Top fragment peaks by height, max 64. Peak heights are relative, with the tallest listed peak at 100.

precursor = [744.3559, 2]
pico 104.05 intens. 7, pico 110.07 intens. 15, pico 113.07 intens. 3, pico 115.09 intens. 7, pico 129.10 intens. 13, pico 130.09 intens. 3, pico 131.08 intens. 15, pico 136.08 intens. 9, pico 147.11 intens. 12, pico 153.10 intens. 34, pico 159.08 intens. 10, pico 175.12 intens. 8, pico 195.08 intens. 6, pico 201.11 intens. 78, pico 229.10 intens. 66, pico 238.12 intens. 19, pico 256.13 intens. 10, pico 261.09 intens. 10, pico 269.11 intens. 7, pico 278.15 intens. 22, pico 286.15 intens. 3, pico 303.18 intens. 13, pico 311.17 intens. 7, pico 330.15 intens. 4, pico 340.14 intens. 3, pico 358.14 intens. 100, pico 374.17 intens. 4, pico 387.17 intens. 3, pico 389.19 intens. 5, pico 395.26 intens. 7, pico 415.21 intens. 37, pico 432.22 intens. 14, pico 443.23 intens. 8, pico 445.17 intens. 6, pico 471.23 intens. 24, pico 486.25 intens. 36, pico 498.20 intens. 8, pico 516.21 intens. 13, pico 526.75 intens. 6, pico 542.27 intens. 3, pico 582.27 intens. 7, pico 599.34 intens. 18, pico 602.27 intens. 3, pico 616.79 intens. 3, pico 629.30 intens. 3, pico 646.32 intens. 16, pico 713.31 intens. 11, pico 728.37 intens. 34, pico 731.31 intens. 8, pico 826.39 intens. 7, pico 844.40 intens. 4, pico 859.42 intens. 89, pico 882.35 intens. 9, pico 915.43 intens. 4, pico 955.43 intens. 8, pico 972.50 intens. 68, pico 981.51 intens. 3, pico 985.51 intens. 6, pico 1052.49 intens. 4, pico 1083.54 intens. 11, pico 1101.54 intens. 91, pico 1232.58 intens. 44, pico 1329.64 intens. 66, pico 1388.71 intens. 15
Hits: {"ASPMEIMEIAHMK": "99%"}
Formula: C63H106N16O19S3
Calculated mass: 1486.6982 Da
Matched intensity: 81%
Backbone bonds with an ion: 11 of 12
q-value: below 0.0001
Residues the ladder does not order: A1-S2
Ions assigned: 104.05: imm(M); 110.07: imm(H); 129.10: y1-18; 130.09: y1-17; 131.08: a2; 147.11: y1; 159.08: b2; 201.11: PM-28 internal; 229.10: PM internal; 238.12: b3-18; 256.13: b3; 261.09: ME internal; 269.11: HM internal; 278.15: y2; 340.14: AHM internal; 358.14: PME internal; 374.17: MEI internal; 387.17: b4; 415.21: y3; 445.17: SPME internal; 471.23: PMEI internal; 486.25: y4; 498.20: b5-18; 516.21: b5; 542.27: y9-18^2; 599.34: y5; 602.27: PMEIM internal; 616.79: y10^2; 629.30: b6; 728.37: y6; 731.31: PMEIME internal; 859.42: y7; 972.50: y8; 1083.54: y9-18; 1101.54: y9; 1232.58: y10; 1329.64: y11

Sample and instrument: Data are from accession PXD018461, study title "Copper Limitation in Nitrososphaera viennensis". Sample from Nitrososphaera viennensis EN76. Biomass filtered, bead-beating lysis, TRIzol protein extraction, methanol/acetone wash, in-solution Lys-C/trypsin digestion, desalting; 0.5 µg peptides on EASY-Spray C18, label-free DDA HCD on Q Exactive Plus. Sample details: strain: EN76; material: cells; treatment: copper limitation (TETA chelator); time: 13 days; extract: TRIzol protein extract. Protease: trypsin. Instrument used: Q Exactive Plus. Charge deconvolution was applied to those fragments whose charge was readable.